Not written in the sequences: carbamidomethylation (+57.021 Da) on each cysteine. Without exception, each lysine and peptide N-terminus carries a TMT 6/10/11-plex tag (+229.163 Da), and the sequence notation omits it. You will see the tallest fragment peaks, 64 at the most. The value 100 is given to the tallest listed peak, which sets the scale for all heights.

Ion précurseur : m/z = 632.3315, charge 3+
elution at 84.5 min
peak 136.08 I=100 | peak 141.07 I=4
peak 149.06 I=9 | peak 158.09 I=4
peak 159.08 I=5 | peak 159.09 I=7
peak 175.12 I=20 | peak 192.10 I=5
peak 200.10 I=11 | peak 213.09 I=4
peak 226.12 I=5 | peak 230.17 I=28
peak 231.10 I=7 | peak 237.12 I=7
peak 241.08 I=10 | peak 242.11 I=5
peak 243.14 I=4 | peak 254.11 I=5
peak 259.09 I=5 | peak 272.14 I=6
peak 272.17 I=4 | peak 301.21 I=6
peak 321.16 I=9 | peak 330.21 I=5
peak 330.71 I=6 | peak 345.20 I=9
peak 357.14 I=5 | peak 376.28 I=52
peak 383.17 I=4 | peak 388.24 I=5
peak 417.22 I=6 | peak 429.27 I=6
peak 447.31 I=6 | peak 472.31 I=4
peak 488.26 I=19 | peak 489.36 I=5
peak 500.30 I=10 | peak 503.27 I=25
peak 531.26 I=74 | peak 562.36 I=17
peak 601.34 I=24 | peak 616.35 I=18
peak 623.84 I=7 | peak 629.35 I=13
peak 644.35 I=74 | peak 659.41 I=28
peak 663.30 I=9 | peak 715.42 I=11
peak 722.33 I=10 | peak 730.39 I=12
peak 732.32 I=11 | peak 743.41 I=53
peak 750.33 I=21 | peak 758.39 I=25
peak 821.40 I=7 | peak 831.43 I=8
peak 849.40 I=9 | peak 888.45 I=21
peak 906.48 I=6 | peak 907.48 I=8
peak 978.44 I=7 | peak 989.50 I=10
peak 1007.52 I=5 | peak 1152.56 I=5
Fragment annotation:
| m/z | ion |
|---|---|
| 175.12 | y1 +R |
| 417.22 | y3 +QN |
| 488.26 | y4 +A |
| 601.34 | y5 +L |
| 730.39 | y6 +E |
| 831.43 | y7 +T |
| 888.45 | y8 +G |
| 989.50 | y9 +T |
| 1152.56 | y10 +Y |
| 345.20 | b1 +D |
| 531.26 | b3 +GE |
| 644.35 | b4 +I |
| 743.41 | b5 +V |
| 906.48 | b6 +Y |
| 1007.52 | b7 +T |
| 158.09 | y1-NH3 |
| 272.14 | y2-NH3 |
| 503.27 | a3 |
| 616.35 | a4 |
| 715.42 | a5 |
| 141.07 | internal TG-H2O |
| 159.08 | internal TG |
| 200.10 | internal AQ |
| 213.09 | internal TE-H2O |
| 231.10 | internal TE |
| 243.14 | internal EI |
| 136.08 | immonium Y |
| 230.17 | cleaved tag |
Rank 1: DGEIVYTGTELAQNR, probability 99%
Modified residues: only the fixed ones
Elemental formula: C78[13C]4H132N21[15N]O29
Calculated monoisotopic mass: 1893.9635 Da
Precursor error: +4.8 ppm
Backbone bonds with an ion: 12 of 14
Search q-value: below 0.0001
Protein match: E3 ubiquitin-protein ligase HERC2 (Herc2, Q4U2R1)
Residues: 42-56
Protein's organism: Mus musculus
Observed mass: 1893.973 Da
Probably mixed in: SADCSVEEEPWK (3+, m/z 632.32): y1 376.28, b2 388.24, y2 562.36, y3 659.41, b4 663.30, b5 750.33, b6 849.40, b7 978.44

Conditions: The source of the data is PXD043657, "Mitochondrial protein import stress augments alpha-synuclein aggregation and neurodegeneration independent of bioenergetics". The specimen is from Mus musculus. Sample details: material: spinal cord, Triton X-100 insoluble fraction; extract: 0.5% Triton X-100 insoluble fraction. Protease for the digest: trypsin. Note that the instrument was Orbitrap Fusion Lumos.